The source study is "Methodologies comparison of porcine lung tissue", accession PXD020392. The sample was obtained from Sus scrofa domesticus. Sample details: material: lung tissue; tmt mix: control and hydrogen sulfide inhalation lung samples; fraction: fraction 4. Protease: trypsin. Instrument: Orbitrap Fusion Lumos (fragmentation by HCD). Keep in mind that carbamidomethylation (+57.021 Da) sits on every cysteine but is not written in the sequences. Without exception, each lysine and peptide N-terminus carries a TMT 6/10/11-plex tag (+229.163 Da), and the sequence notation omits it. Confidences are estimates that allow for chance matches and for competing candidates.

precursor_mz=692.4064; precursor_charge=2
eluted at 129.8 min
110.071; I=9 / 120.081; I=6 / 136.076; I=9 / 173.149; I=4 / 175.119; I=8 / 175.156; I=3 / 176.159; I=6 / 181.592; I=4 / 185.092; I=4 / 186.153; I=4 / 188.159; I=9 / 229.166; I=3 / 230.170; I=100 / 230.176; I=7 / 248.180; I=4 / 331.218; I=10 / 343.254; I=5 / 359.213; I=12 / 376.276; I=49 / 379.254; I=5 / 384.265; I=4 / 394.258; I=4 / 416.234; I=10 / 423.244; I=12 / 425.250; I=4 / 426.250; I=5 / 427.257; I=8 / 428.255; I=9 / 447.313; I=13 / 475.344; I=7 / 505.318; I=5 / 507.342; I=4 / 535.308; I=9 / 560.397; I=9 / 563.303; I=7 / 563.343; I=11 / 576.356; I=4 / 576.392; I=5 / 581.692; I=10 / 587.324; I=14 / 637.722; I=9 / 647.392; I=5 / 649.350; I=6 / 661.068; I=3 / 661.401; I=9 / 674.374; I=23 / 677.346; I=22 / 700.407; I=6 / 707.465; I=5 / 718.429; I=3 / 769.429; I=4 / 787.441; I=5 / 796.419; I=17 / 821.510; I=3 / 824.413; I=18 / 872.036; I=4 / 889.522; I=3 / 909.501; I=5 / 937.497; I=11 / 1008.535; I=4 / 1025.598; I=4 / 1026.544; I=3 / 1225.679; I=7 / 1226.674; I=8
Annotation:
y1 +K	376.276
y2 +A	447.313
y3 +L	560.397
y4 +F	707.465
y5 +N	821.510
y7 +GF	1025.598
b1 +E	359.213
b2 +G	416.234
b3 +F	563.303
b4 +N	677.346
b5 +F	824.413
b6 +L	937.497
b7 +A	1008.535
a1	331.218
a3	535.308
a4	649.350
a5	796.419
a6	909.501
imm. F	120.081
tag ion	230.170
Leading candidate: EGFNFLAK (confidence 0.99)
Mods: only the fixed ones
Formula: C60[13C]8H104N12[15N]2O16
Calculated mass: 1382.7964 Da
Error: +1.3 ppm
Intensity explained: 53%
Bonds covered: 7 of 7
Precursor neutral mass: 1382.798 Da
Residues the ladder does not order: none